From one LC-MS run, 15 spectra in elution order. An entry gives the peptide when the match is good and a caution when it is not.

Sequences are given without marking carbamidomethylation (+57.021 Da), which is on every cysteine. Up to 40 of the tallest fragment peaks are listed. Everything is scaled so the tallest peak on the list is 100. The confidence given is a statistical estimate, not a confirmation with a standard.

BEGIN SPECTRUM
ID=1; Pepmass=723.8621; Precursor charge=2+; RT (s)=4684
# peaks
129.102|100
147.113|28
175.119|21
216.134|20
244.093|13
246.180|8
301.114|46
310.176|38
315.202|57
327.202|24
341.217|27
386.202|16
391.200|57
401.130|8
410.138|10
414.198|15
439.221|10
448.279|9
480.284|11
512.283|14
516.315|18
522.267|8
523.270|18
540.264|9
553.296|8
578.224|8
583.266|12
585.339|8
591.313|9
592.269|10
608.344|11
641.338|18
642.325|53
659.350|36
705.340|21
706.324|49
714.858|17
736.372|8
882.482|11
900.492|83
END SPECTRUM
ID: EDSSKPFAHTTVK
Conf.: 0.99
Share of listed intensity explained: 33% | From protein: Heterogeneous nuclear ribonucleoprotein A1 (hnrnpa1b, Q803K3)
Interpreted peaks:
mz,ion
129.102,y1-H2O
900.492,y8
659.350,y12(2+)
147.113,y1
714.858,prec-H2O(2+)
882.482,y8-H2O
592.269,b11-H2O(2+)
448.279,y4
401.130,b4-H2O
246.180,y2
585.339,y5

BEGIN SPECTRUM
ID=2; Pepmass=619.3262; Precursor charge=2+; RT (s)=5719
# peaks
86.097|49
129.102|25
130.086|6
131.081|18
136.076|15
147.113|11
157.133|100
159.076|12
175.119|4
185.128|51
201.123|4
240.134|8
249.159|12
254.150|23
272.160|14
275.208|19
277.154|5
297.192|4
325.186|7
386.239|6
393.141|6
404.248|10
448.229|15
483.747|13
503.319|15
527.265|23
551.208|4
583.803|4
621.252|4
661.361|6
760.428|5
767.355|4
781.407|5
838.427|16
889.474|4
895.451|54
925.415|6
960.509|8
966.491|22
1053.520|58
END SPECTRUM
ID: no confident match

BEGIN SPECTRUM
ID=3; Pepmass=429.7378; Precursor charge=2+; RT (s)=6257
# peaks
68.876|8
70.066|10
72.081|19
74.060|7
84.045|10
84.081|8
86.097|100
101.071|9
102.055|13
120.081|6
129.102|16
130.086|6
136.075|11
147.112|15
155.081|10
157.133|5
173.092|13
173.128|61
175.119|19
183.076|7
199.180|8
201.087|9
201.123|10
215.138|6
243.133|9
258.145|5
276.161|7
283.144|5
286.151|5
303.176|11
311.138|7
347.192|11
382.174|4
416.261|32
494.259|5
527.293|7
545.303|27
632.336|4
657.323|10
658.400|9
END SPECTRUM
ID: EALELQR
Conf.: 0.99
Share of listed intensity explained: 51% | From protein: SWI/SNF complex subunit SMARCC1 isoform X1 (smarcc1a, F1Q9K1)
Interpreted peaks:
mz,ion
86.097,immonium L/I
416.261,y3
545.303,y4
175.119,y1
102.055,a1
173.092,a2
303.176,y2
84.045,immonium E-H2O
201.087,b2
101.071,immonium Q
243.133,int. LE
527.293,y4-H2O
183.076,b2-H2O
215.138,int. LE-CO
286.151,y2-NH3

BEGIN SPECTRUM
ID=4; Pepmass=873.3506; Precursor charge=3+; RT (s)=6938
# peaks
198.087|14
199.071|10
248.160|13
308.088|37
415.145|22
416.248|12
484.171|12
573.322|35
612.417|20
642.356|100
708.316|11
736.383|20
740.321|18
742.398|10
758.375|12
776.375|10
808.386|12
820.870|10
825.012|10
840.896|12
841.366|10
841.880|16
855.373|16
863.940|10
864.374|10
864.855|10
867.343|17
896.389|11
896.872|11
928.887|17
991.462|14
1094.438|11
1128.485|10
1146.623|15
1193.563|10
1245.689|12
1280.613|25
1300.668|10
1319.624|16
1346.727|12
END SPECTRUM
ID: QSDTSDESSSDGFM[Oxidation]HSM[Oxidation]DPQLER
Conf.: 0.60
Interpreted peaks:
mz,ion
642.356,y5
415.145,b4-NH3
740.321,y12(2+)
867.343,prec-H2O(3+)
991.462,y8
198.087,b2-H2O
841.366,y14(2+)
199.071,b2-NH3

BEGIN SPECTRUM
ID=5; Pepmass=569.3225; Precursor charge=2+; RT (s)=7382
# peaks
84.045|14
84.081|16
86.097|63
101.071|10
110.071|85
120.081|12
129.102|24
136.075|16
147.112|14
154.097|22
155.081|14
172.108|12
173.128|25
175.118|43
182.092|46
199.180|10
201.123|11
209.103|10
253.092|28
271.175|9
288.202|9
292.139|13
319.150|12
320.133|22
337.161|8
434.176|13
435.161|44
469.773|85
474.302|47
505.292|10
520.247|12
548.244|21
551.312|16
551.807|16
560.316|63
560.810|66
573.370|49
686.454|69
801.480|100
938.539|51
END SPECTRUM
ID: QAHDLVSVLR
Conf.: 0.99
Share of listed intensity explained: 82% | From protein: RNA helicase (ddx5, F1Q5L6)
Interpreted peaks:
mz,ion
801.480,y7
110.071,immonium H
469.773,y8(2+)
686.454,y6
560.810,prec-NH3(2+)
86.097,immonium L/I
560.316,prec-H2O(2+)
938.539,y8
573.370,y5
474.302,y4
182.092,b2-H2O
435.161,b4-NH3
175.118,y1
253.092,int. HD
320.133,b3-NH3
548.244,b5-NH3
84.045,immonium Q-NH3
434.176,b4-H2O
319.150,b3-H2O
172.108,a2
209.103,int. AH
101.071,a1
505.292,y9(2+)
288.202,y2
271.175,y2-NH3
337.161,b3

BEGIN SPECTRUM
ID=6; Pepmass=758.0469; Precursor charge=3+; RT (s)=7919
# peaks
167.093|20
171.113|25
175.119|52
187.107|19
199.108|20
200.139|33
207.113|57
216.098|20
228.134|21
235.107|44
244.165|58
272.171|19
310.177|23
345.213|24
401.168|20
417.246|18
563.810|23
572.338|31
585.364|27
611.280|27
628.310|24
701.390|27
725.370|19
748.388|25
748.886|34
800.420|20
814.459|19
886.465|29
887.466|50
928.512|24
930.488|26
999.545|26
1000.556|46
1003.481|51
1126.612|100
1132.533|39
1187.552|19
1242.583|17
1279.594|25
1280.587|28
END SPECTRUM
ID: VSAQNQVGM[Oxidation]SQPTNLEGAVTPK
Conf.: 0.90
Share of listed intensity explained: 32% | From protein: Titin isoform X1 (ttn.1, A0AC58GHJ4)
Interpreted peaks:
mz,ion
1126.612,y11
244.165,y2
572.338,y6
701.390,y7
611.280,b6-NH3
345.213,y3
928.512,y9
628.310,b6
563.810,y11(2+)
228.134,int. GAV
187.107,b2
814.459,y8

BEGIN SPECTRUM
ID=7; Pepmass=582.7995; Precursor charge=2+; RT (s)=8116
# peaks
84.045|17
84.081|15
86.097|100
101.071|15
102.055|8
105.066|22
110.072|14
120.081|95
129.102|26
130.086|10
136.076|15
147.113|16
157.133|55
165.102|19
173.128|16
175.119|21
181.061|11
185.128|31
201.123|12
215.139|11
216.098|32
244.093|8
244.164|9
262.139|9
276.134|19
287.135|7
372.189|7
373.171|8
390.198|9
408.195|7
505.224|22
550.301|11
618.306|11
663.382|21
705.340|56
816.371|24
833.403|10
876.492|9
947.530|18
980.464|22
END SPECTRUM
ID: ALFQSIDQDK
Conf.: 0.99
Share of listed intensity explained: 77% | From protein: PHD finger protein 24 isoform X1 (phf24, A0A8M9QKZ1)
Interpreted peaks:
mz,ion
86.097,immonium L/I
120.081,immonium F
705.340,y6
157.133,a2
216.098,int. QS
185.128,b2
129.102,y1-H2O
816.371,y7-NH3
980.464,y8
505.224,y4
276.134,int. FQ
84.045,immonium Q-NH3
173.128,int. SI-CO
147.113,y1
101.071,immonium Q
84.081,immonium K-NH3
201.123,int. SI
618.306,y5
130.086,y1-NH3
833.403,y7
390.198,y3
262.139,y2
373.171,y3-NH3
244.093,int. DQ
372.189,y3-H2O
408.195,y7-H2O(2+)

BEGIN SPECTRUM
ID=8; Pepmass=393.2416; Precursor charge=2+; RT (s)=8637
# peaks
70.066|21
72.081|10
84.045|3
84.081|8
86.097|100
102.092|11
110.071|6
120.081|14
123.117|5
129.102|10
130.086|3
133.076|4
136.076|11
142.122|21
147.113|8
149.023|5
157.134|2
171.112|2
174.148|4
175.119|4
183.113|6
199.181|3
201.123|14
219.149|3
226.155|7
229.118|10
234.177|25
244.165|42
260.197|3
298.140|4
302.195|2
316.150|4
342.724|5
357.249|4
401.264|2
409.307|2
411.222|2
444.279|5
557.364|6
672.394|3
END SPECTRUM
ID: LDISLPK
Conf.: 0.30
Other candidates: IDISLPK 0.30; IDLSLPK 0.30; IDLSIPK 0.05
The sequence fits with Ile and with Leu.
Interpreted peaks for the first candidate:
mz,ion
86.097,immonium L/I
244.165,y2
70.066,immonium P
201.123,a2
229.118,b2
129.102,y1-H2O
84.081,immonium K-NH3
147.113,y1
226.155,y2-H2O
557.364,y5
444.279,y4
316.150,int. DIS
357.249,y3
298.140,int. DIS-H2O
130.086,y1-NH3
672.394,y6
411.222,b4-H2O

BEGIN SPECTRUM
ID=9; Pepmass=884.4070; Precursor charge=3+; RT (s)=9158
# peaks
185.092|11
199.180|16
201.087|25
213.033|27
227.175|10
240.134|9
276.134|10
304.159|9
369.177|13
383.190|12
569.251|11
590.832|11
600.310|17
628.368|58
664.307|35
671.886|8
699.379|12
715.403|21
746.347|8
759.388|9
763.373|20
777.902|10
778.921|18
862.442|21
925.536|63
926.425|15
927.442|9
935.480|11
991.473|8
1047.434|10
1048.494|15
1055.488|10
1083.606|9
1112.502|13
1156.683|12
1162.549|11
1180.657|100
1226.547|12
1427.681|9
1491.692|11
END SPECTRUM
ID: ILQSSTEIGYDAM[Oxidation]NGEYVNM[Oxidation]VER
Conf.: 0.90
Share of listed intensity explained: 30% | From protein: 60 kDa heat shock protein, mitochondrial (hspd1, Q803B0)
Interpreted peaks:
mz,ion
664.307,y5
862.442,y7-CH4SO
763.373,y6
600.310,y5-CH4SO
199.180,a2
926.425,y7
1112.502,y9
1226.547,y10
699.379,y6-CH4SO
1162.549,y10-CH4SO
1055.488,y8
227.175,b2
759.388,b7
304.159,y2
746.347,y6-NH3
Apparently also in the isolation window: AELGSEPSAPLSPGLDVK, charge 2, m/z 883.96; its peaks: b2 201.087, y6 628.368, y9 925.536, y11 1083.606, y12 1180.657

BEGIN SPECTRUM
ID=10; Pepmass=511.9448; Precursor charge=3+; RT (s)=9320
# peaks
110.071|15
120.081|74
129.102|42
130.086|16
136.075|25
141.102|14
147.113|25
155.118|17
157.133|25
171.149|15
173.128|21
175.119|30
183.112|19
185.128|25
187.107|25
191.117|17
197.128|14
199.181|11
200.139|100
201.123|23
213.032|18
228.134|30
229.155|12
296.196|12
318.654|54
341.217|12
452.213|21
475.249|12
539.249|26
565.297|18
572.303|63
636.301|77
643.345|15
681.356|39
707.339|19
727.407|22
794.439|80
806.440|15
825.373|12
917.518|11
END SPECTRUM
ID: LAESLLSIAPSGM[Oxidation]TK
Conf.: 0.90
Share of listed intensity explained: 36% | From protein: 4-aminobutyrate aminotransferase, mitochondrial isoform X1 (abat, A0AC58IH31)
Interpreted peaks:
mz,ion
636.301,y6
572.303,y6-CH4SO
318.654,y6(2+)
129.102,y1-H2O
539.249,y5
185.128,b2
147.113,y1
157.133,a2
452.213,y4
707.339,y7
130.086,y1-NH3
475.249,y5-CH4SO

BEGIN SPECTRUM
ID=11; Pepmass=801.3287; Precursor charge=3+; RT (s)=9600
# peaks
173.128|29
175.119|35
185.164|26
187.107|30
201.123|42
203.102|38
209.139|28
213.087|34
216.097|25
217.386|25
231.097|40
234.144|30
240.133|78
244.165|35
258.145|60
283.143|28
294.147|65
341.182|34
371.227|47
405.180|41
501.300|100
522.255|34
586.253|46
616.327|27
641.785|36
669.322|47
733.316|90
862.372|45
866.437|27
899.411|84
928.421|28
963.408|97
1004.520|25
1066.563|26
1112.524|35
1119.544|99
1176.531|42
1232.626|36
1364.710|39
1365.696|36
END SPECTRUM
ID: GGNTAEGM[Oxidation]EDFTGGVTEFYEM[Oxidation]K
Conf.: 0.90
Share of listed intensity explained: 37% | From protein: Calpain-3 (capn3a, A0A8M6Z1H5)
Interpreted peaks:
mz,ion
963.408,y7
733.316,y5
899.411,y7-CH4SO
294.147,y2
669.322,y5-CH4SO
586.253,y4
862.372,y6
1176.531,y10
405.180,y3-H2O
1112.524,y10-CH4SO
522.255,y4-CH4SO
216.097,int. TGG
Apparently also in the isolation window: GSLLIDSSTIDPAVSK, charge 2, m/z 801.93; its peaks: y2 234.144, b3 258.145, b4 371.227, y5 501.300, y6 616.327, y10 1004.520, y11 1119.544, y12 1232.626

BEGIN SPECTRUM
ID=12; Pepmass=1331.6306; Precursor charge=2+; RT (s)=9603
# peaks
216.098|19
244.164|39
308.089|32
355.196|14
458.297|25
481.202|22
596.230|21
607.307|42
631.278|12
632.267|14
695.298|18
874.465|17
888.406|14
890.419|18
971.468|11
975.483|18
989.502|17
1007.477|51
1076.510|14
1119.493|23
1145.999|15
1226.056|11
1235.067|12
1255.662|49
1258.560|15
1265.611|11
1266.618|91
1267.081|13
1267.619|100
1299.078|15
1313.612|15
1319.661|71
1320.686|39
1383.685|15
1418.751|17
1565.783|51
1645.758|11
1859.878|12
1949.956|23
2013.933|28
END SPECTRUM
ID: TNVGYNPGPNDDVPVQGM[Oxidation]AISFEPK
Conf.: 0.90
Share of listed intensity explained: 43% | From protein: Voltage-dependent L-type calcium channel subunit beta-1 (cacnb1, A0A8M2BBA6)
Interpreted peaks:
mz,ion
1319.661,y12
1007.477,y19(2+)
1255.662,y12-CH4SO
607.307,y5
244.164,y2
2013.933,y19
1949.956,y19-CH4SO
481.202,int. PGPND
596.230,int. PGPNDD
216.098,b2
975.483,y19-CH4SO(2+)
874.465,y8-CH4SO
355.196,y3-H2O
632.267,b6-NH3
631.278,b6-H2O
1859.878,y17

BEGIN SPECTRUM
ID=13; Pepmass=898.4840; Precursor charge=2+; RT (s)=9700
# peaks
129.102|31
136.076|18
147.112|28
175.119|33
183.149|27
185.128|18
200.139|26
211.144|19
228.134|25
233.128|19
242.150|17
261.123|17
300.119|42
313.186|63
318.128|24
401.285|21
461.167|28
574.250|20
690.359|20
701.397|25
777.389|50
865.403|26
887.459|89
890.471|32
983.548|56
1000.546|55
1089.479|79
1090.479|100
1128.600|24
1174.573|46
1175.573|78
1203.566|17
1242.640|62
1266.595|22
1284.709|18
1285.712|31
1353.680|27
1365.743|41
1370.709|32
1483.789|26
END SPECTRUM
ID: IAQLQNQLGEANDLLR
Conf.: 0.99
Share of listed intensity explained: 33% | From protein: Rho-associated protein kinase (rock1, A0A8M9PRV2)
Interpreted peaks:
mz,ion
887.459,y8
313.186,b3
1242.640,y11
1000.546,y9
175.119,y1
1370.709,y12
1353.680,y12-NH3
1483.789,y13
701.397,y6
1128.600,y10
401.285,y3
185.128,b2

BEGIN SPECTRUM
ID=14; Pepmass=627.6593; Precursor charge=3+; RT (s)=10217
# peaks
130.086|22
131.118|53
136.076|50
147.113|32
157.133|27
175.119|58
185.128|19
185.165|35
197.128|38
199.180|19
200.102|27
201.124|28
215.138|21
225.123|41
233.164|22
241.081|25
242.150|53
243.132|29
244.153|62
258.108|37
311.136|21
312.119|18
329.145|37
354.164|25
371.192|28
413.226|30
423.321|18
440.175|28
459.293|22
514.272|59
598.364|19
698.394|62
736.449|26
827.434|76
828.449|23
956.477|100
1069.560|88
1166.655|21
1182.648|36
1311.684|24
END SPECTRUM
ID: LQEAQELLEEALTHTR
Conf.: 0.99
Share of listed intensity explained: 64% | From protein: Laminin subunit alpha-2 isoform X1 (lama2, A0AC58I1T2)
Interpreted peaks:
mz,ion
956.477,y8
1069.560,y9
827.434,y7
698.394,y6
514.272,y4
175.119,y1
242.150,b2
225.123,b2-NH3
197.128,int. LT-H2O
329.145,int. QEA
258.108,int. QE
1182.648,y10
413.226,y3
243.132,int. EL
371.192,b3
200.102,int. AQ
157.133,int. AL-CO
354.164,b3-NH3
1311.684,y11
311.136,int. QEA-H2O
215.138,int. LT
185.128,int. AL

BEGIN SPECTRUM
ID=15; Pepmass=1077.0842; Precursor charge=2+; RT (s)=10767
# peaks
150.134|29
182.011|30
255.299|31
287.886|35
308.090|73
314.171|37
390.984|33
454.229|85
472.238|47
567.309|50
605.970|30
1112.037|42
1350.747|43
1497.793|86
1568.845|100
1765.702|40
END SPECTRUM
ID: [Acetyl]-SALGTLAFDEYGRPFIIIK
Conf.: 0.90
Share of listed intensity explained: 57% | From protein: T-complex protein 1 subunit epsilon (cct5, Q6NVI6)
Interpreted peaks:
mz,ion
1568.845,y13
1497.793,y12
454.229,b5-H2O
567.309,b6-H2O
472.238,b5
1350.747,y11
314.171,b3

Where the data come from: Species sampled: Danio rerio. Conditions of this sample: material: whole brain homogenate. Proteolytic enzyme: trypsin. Measurements were performed with Q Exactive as the instrument.